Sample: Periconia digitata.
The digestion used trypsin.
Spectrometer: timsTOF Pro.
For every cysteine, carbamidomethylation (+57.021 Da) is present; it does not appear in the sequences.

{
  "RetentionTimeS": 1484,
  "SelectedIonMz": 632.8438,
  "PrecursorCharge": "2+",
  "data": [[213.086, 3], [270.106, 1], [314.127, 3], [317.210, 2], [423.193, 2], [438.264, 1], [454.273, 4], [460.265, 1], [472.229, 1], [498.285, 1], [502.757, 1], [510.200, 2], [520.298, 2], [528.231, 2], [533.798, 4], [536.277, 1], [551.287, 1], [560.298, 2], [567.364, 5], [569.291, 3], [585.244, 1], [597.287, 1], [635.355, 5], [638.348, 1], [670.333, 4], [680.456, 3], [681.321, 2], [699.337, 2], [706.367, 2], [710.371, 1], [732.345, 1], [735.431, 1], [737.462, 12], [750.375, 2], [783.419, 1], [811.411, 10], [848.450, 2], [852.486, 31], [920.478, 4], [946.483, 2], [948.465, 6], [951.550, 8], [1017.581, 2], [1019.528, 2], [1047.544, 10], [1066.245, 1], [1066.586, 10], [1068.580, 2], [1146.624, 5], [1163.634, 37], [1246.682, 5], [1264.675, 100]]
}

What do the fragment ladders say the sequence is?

The precursor ion at m/z 632.8438 carries charge 2+, so its neutral mass is 1263.673 Da.

The y series goes from the C-terminus, and its starting value is water plus a proton (19.018):
y(n) 317.210: +298.192 = a gap that this step does not resolve
y(n) 454.273: +137.063 = H
y(n) 567.364: +113.091 = L/I
y(n) 680.456: +113.092 = L/I
y(n) 737.462: +57.006 = G
y(n) 852.486: +115.024 = D
y(n) 951.550: +99.064 = V
y(n) 1066.586: +115.036 = D
y(n) 1163.634: +97.048 = P
MH+ - last y ion: 101.05 = T

b ions in order from the N-terminus, measured from a proton (1.007):
b(n) 314.127: +313.120 = a gap that this step does not resolve
b(n) 528.231: +214.104 = maybe D + V; order not shown
b(n) 585.244: +57.013 = G
b(n) 811.411: +226.167 = tentatively L/I + L/I
b(n) 948.465: +137.054 = H
b(n) 1047.544: +99.079 = V
Final b -> MH+ less water: 199.13 = maybe A + K; order not shown

Combined: TPDVDGLLHV(199.13 Da). These steps give only the mass of each gap. I and L are not distinguished.

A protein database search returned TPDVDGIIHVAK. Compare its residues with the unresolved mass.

- AK: calculated 199.132, observed 199.13
Whole peptide: calculated 1263.682 Da, measured 1263.673.

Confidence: high, 99%
Peak labels: 213.086 (internal PD) | 314.127 (b3) | 317.210 (y3) | 454.273 (y4) | 528.231 (b5) | 533.798 (y10 2+) | 567.364 (y5) | 585.244 (b6) | 597.287 (internal PDVDGI) | 680.456 (y6) | 737.462 (y7) | 783.419 (a8) | 811.411 (b8) | 852.486 (y8) | 920.478 (a9) | 948.465 (b9) | 951.550 (y9) | 1047.544 (b10) | 1066.586 (y10) | 1146.624 (y11-NH3) | 1163.634 (y11) | 1264.675 (prec)